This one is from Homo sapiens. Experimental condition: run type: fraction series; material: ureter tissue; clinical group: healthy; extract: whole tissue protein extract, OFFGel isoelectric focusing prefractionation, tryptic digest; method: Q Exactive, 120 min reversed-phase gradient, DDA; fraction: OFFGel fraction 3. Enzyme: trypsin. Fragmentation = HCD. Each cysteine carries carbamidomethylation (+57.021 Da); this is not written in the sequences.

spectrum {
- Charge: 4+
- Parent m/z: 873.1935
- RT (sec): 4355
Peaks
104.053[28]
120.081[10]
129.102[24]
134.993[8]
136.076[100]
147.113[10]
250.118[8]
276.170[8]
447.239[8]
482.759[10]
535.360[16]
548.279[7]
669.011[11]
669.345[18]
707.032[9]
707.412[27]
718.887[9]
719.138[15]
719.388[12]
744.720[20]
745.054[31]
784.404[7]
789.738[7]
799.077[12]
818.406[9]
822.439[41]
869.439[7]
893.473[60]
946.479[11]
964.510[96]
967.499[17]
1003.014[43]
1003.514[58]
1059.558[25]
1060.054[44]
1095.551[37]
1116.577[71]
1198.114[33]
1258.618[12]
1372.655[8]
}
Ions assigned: 147.113: y1 +K | 535.360: y4 +FKI | 707.412: y6 +GD | 822.439: y7 +D | 893.473: y8 +A | 447.239: y8 2+ | 964.510: y9 +A | 482.759: y9 2+ | 1095.551: y10 +M | 548.279: y10 2+ | 1258.618: y11 +Y | 1372.655: y12 +N | 967.499: b16 2+ | 1003.014: b17 2+ +A | 669.011: b17 3+ | 1059.558: b18 2+ +I | 1116.577: b19 2+ +N | 744.720: b19 3+ | 1198.114: b20 2+ +Y | 799.077: b20 3+ | 129.102: y1-H2O | 276.170: int FK | 104.053: M immonium | 120.081: F immonium | 136.076: Y immonium | 669.345: b17 3+ M+1 | 745.054: b19 3+ M+1 | 1003.514: b17 2+ M+1 | 1060.054: b18 2+ M+1
Best match: LPDGYEFKFPNRLNLEAINYMAADGDFKIK, 90%
Chemical formula: C161H241N39O46S
Monoisotopic mass: 3488.7439 Da
Cleavages seen: 11 of 29
Protein: Galectin-1 (LGALS1, P09382)
Neutral mass: 3488.745 Da